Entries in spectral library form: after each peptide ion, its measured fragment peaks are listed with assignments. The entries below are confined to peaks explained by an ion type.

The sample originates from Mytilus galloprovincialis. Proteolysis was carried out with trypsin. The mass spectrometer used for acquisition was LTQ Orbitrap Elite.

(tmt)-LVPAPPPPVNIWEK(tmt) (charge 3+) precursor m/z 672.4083
(159.092 8) Imm-W
(169.134 2) int. VP-CO
(195.113 3) int. PP
(197.127 2) int. VP
(230.170 17) cleaved tag
(294.183 2) int. PPV
(311.171 3) int. PVN
(315.261 3) a1+
(343.254 9) b1+
(376.276 10) y1+
(408.223 3) int. PPVN
(442.323 28) b2+
(488.288 2) y2-NH3+
(505.320 11) y2+
(521.308 2) int. PPVNI
(539.376 3) b3+
(582.420 9) a4+
(610.413 100) b4+
(691.399 18) y3+
(918.521 8) y5+
(1114.645 11) y7+
(1211.700 7) y8+
Chance of being right: 99%

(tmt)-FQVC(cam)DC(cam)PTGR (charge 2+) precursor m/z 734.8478
(101.071 7) Imm-Q
(133.043 15) Imm-C(cam)
(158.092 13) y1-NH3+
(175.119 16) y1+
(230.170 85) cleaved tag
(232.141 9) y2+
(316.161 7) y3-NH3+
(349.243 18) a1+
(377.238 21) b1+
(413.213 28) y4-NH3+
(430.241 21) y4+
(505.297 35) b2+
(572.256 6) y5-H2O+
(573.247 10) y5-NH3+
(590.271 100) y5+
(604.364 23) b3+
(705.295 9) y6+
(764.394 15) b4+
(865.328 15) y7+
(879.424 85) b5+
(964.401 25) y8+
(1011.453 34) a6+
(1039.445 20) b6+
(1075.436 8) y9-NH3+
(1092.449 13) y9+
Chance of being right: 99%

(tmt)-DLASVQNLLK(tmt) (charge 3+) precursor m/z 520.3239
(376.276 78) y1+
(489.359 100) y2+
(616.350 88) b4+
(715.416 74) b5+
(957.519 23) b7+
Chance of being right: 99%

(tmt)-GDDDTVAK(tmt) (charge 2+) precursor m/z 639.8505
(230.170 99) cleaved tag
(259.198 8) a1+
(376.277 35) y1+
(402.218 15) b2+
(447.313 50) y2+
(517.246 44) b3+
(546.383 23) y3+
(632.274 100) b4+
(647.431 41) y4+
(733.319 57) b5+
(762.451 27) y5+
(804.392 54) a6+
(832.382 38) b6+
(875.433 16) a7+
(877.485 12) y6+
(903.423 58) b7+
Chance of being right: 99%

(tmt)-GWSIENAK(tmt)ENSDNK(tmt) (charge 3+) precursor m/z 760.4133
(159.091 5) Imm-W
(230.170 100) cleaved tag
(259.196 6) a1+
(287.191 14) b1+
(376.277 8) y1+
(473.270 7) b2+
(490.319 37) y2+
(560.300 16) b3+
(605.344 6) y3+
(645.390 8) a4+
(673.386 8) b4+
(802.428 24) b5+
(806.418 22) y5+
(916.466 22) b6+
(935.455 19) y6+
Chance of being right: 99%

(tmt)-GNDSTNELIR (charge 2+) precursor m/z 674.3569
(102.055 14) Imm-E
(112.087 13) Imm-R-NH3
(158.092 12) y1-NH3+
(175.119 62) y1+
(230.170 100) cleaved tag
(287.192 17) b1+
(401.287 21) y3+
(516.260 28) b3+
(603.292 26) b4+
(704.335 11) b5+
(818.386 36) b6+
(832.453 99) y7+
(919.432 43) a7+
(947.426 64) b7+
(1032.520 22) a8+
(1060.502 37) b8+
Chance of being right: 99%